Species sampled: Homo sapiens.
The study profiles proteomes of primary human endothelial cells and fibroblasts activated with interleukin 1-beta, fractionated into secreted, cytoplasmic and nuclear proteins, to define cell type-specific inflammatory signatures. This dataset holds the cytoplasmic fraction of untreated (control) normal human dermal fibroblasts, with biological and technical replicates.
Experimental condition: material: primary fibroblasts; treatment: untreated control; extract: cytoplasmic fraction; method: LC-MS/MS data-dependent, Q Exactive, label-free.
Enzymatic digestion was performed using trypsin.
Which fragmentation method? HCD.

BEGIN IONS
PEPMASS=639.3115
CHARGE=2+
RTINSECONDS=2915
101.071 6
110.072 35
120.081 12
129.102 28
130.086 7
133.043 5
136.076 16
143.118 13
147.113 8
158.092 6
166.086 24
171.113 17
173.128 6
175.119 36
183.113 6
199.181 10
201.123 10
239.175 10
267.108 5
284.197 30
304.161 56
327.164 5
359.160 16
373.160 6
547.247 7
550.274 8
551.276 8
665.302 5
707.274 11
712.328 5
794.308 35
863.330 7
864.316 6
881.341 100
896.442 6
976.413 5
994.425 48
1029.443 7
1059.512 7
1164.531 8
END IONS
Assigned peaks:
* 175.12 = y1 +R
* 304.16 = y2 +E
* 547.25 = y4 +QD
* 707.27 = y5 +C[Carbamidomethyl]
* 794.31 = y6 +S
* 881.34 = y7 +S
* 994.43 = y8 +L
* 1164.53 = y10 +GI
* 171.11 = b2 +LG
* 284.20 = b3 +I
* 158.09 = y1-NH3
* 863.33 = y7-H2O
* 864.32 = y7-NH3
* 976.41 = y8-H2O
* 143.12 = a2
* 173.13 = int(LS-CO)
* 183.11 = int(LS-H2O)
* 201.12 = int(LS)
* 101.07 = imm Q
* 133.04 = imm C(cam)
Best candidate: LGILSSC[Carbamidomethyl]QDER
Confidence: very strong
Chemical formula: C51H88N16O20S
Theoretical neutral mass: 1276.6082 Da
Mass error: +0.2 ppm
Share of listed intensity explained: 65%
Source protein: B2 bradykinin receptor (BDKRB2, P30411)
Organism: Homo sapiens
Observed mass: 1276.608 Da